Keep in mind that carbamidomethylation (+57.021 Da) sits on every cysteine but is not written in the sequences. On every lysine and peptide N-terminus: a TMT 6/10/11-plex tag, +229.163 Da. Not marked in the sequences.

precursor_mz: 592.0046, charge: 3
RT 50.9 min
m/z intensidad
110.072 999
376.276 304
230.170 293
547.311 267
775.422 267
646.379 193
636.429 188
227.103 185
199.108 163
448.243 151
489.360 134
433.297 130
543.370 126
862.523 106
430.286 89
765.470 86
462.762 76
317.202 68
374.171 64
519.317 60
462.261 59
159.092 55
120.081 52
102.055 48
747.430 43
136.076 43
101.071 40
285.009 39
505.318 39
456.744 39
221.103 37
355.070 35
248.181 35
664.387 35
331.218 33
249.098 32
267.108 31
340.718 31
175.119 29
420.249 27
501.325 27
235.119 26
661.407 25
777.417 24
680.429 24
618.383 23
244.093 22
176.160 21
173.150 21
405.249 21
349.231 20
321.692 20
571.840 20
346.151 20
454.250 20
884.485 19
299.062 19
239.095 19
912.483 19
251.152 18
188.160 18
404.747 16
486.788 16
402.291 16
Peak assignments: 376.28 [y(1)], 489.36 [y(2)], 636.43 [y(3)], 765.47 [y(4)], 862.52 [y(5)], 317.20 [b(1)], 448.24 [b(2)], 547.31 [b(3)], 646.38 [b(4)], 775.42 [b(5)], 912.48 [b(6)], 456.74 [b(6)^2], 420.25 [a(2)], 519.32 [a(3)], 618.38 [a(4)], 747.43 [a(5)], 884.49 [a(6)], 199.11 [internal-PE-28], 227.10 [internal-PE], 235.12 [internal-HP], 249.10 [internal-EH-18], 267.11 [internal-EH], 374.17 [internal-PEF], 102.06 [immonium E], 110.07 [immonium H], 120.08 [immonium F], 230.17 [cleaved tag]
Ranked matches:
  SMVVEHPEFLK 99%
Theoretical neutral mass: 1772.9901 Da | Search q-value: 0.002 | Taxon: Homo sapiens | Termini: one end was not made by the enzyme | Order not shown by the fragments: none

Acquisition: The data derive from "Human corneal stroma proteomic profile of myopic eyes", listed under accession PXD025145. Material from Homo sapiens was analysed. Lenticule stroma pooled, SDT lysis, FASP trypsin digestion, TMT labelling (6 channels), high-pH reversed-phase fractionation; nano-LC C18, Q Exactive positive mode, data-dependent top-10 HCD. Sample conditions: run type: fraction series; material: corneal stroma tissue (surgical lenticule); clinical group: myopia; tmt channels: low myopia (3 pools) and high myopia (3 pools); fraction: fraction 8. Proteolysis was carried out with trypsin. Note that the data were acquired on Q Exactive with HCD fragmentation.